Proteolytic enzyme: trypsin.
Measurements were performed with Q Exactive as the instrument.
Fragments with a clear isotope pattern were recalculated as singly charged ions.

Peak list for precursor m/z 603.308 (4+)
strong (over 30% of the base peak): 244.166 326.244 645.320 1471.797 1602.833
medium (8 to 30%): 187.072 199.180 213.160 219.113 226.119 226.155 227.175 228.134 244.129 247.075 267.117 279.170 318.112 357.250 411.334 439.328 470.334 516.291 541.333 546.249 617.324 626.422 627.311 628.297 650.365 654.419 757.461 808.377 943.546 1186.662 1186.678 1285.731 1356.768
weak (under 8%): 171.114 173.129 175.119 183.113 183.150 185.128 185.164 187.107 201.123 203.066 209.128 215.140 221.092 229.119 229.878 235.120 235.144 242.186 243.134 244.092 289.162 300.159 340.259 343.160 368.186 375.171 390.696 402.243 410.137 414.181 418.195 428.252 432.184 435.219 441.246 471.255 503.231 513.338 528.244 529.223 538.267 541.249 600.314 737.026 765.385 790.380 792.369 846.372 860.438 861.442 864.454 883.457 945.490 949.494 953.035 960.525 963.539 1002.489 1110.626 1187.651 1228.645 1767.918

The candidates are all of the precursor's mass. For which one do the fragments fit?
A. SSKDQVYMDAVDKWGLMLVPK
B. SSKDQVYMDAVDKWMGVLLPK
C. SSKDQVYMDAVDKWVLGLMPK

Option B, SSKDQVYMDAVDKWMGVLLPK. Matched b and y ion counts: 13 for A, 16 for B and 13 for C.

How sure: 99%
Matched peaks:
171.114	internal AV
185.164	internal VL-CO
187.072	internal DA
199.180	internal LL-CO
213.160	internal VL
226.155	y2-H2O
227.175	internal LL
228.134	internal QV
244.092	internal DQ
244.129	internal KD
244.166	y2
247.075	internal MD
318.112	internal MDA
326.244	internal VLL
343.160	internal DQV
357.250	y3
410.137	internal YMD
418.195	b4
470.334	y4
471.255	internal KDQV
528.244	b5-H2O
529.223	b5-NH3
546.249	b5
617.324	a6
626.422	y6
627.311	b6-H2O
628.297	b6-NH3
645.320	b6
757.461	y7
790.380	b7-H2O
808.377	b7
883.457	y15²⁺
943.546	y8
1186.662	y10
1285.731	y11
1356.768	y12
1471.797	y13
1602.833	y14